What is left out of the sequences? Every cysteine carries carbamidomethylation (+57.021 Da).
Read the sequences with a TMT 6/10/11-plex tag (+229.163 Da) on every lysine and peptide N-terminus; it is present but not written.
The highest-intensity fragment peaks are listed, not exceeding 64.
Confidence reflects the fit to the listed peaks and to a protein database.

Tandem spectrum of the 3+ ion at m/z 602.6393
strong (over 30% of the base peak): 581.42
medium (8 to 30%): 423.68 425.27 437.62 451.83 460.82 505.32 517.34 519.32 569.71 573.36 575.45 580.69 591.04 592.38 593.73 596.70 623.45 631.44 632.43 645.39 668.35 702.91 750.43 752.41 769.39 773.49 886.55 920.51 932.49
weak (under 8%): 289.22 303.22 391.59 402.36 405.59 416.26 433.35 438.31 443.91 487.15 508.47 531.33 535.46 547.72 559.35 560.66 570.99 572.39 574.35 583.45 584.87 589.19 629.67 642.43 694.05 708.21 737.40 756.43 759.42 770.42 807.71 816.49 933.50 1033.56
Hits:
  QM[+15.9949]ENTALQNEVQR 90%
Modified residues: oxidation on M2
Precursor error: +1.1 ppm
Cleavages seen: 8 of 12
Source protein: Thyroid receptor-interacting protein 11 (TRIP11, Q15643)
Location: 1557-1569
Taxon: Homo sapiens
Neutral mass: 1804.896 Da
Explained peaks: 303.22 -> y2; 402.36 -> y3; 531.33 -> y4; 645.39 -> y5; 773.49 -> y6; 886.55 -> y7; 443.91 -> y7^2+; 505.32 -> b2; 920.51 -> b6; 460.82 -> b6^2+; 1033.56 -> b7; 517.34 -> b7^2+; 581.42 -> b8^2+; 702.91 -> b10^2+; 752.41 -> b11^2+; 816.49 -> b12^2+; 756.43 -> y6-NH3; 451.83 -> b6-H2O^2+; 572.39 -> b8-H2O^2+; 596.70 -> p-H2O^3+

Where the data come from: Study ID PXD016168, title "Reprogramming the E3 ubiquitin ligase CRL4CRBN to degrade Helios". Organism: Homo sapiens. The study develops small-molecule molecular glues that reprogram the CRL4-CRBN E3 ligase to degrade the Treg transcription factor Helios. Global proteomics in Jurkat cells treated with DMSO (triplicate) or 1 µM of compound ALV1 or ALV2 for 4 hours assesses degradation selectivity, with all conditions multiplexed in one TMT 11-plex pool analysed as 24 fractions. Sample details: run type: fraction series; strain: Jurkat; material: cells; health: T-cell acute lymphoblastic leukemia cell line; time: 4 hours; tmt channels: vehicle (DMSO) x3, ALV1 1 µM, ALV2 1 µM; fraction: 10. Proteins were subjected to digestion with trypsin. These are CID spectra acquired on Orbitrap Fusion Lumos. Fragment tolerance: 0.5 m/z.